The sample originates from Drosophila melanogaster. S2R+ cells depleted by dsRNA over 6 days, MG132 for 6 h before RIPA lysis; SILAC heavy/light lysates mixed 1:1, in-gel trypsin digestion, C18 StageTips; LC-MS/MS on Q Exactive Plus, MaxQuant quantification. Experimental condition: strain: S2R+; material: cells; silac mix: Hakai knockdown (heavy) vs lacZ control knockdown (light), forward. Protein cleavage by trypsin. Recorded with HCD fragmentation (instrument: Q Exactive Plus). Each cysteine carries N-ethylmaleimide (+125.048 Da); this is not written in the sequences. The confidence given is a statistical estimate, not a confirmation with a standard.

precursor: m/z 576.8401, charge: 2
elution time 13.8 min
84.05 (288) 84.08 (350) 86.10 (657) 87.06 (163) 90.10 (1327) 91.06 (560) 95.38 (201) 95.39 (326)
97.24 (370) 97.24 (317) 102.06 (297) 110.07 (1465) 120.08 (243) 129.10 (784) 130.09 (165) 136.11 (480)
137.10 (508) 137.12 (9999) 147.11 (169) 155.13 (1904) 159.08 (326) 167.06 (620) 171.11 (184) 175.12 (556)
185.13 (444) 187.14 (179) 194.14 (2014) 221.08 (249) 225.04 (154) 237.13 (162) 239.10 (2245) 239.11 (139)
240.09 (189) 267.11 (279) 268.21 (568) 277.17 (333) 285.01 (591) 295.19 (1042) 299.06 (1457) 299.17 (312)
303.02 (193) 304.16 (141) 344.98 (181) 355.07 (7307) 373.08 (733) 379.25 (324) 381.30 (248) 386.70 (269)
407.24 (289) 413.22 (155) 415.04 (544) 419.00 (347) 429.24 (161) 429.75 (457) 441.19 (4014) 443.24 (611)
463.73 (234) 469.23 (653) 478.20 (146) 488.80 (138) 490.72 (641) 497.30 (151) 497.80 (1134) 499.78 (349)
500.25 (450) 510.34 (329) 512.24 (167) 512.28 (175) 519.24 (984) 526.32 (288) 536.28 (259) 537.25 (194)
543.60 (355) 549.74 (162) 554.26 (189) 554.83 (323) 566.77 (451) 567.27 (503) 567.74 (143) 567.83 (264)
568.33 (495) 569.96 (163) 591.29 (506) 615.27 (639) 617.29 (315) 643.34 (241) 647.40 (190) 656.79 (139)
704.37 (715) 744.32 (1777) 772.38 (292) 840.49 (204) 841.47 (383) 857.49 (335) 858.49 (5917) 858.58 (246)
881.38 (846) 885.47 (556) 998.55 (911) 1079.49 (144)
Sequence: TGK[Label:13C(6)15N(2)]PNHELLK[Label:13C(6)15N(2)] [almost certain, 99%]
Modifications: a heavy SILAC label on K3 and a heavy SILAC label on K10
Chemical formula: C38[13C]12H85N11[15N]4O15
Calculated mass: 1151.6634 Da
Matched intensity: 44%
Protein: Serine/threonine-protein phosphatase 2B catalytic subunit 2 (Pp2B-14D, Q27889)
Protein positions: 104-113
Species: Drosophila melanogaster
Precursor neutral mass: 1151.666 Da
Residues whose order the peaks leave open: P4-N5
Annotation:
ion	m/z
y_1-H2O	137.12
y_7	858.49
y_1	155.13
imm(H)	110.07
y_8(2+)	497.80
b_3	295.19
b_9	998.55
int. PNHELL	704.37
imm(L/I)	86.10
b_8(2+)	443.24
y_2	268.21
b_8	885.47
int. PNHEL	591.29
prec-NH3(2+)	568.33
y_7(2+)	429.75
y_7-NH3	841.47
b_9(2+)	499.78
b_3-H2O	277.17
y_4	510.34
b_2	159.08
imm(E)	102.06
b_7	772.38
imm(E-H2O)	84.05
y_9(2+)	526.32
b_7(2+)	386.70
prec-H2O(2+)	567.83
y_3	381.30
b_6	643.34
y_7-H2O	840.49
y_5	647.40
imm(N)	87.06
int. PNHE	478.20
y_8-H2O(2+)	488.80